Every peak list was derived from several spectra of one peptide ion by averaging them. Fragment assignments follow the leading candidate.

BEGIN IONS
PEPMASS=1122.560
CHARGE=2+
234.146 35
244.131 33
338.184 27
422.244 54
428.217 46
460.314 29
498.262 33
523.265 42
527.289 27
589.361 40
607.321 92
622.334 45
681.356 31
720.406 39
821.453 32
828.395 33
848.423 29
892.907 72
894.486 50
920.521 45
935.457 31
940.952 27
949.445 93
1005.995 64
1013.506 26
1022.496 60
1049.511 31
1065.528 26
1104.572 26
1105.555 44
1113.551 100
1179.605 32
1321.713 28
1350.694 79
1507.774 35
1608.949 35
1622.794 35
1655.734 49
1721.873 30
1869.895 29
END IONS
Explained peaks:
234.146  y2
460.314  y4
589.361  y5
1065.528  y10
1507.774  y14
1622.794  y15
1721.873  y16
1022.496  y19^2
338.184  b3
523.265  b5
622.334  b6
1179.605  b11
828.395  b16^2
892.907  b17^2
949.445  b18^2
1005.995  b19^2
1049.511  b20^2
1013.506  y19-18^2
940.952  b18-17^2
1113.551  parent-18^2
Candidates, best first: {"ISHGQVDLSELGPNADELLSK, carrying a sodium ion in place of a proton (+21.982 Da) at an undetermined site": "98%"}
Protein match: Glutamine--fructose-6-phosphate aminotransferase [isomerizing] (glmS, P17169) | Protein positions: 272-292

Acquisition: Organism(s): Escherichia coli. Frag. method: HCD.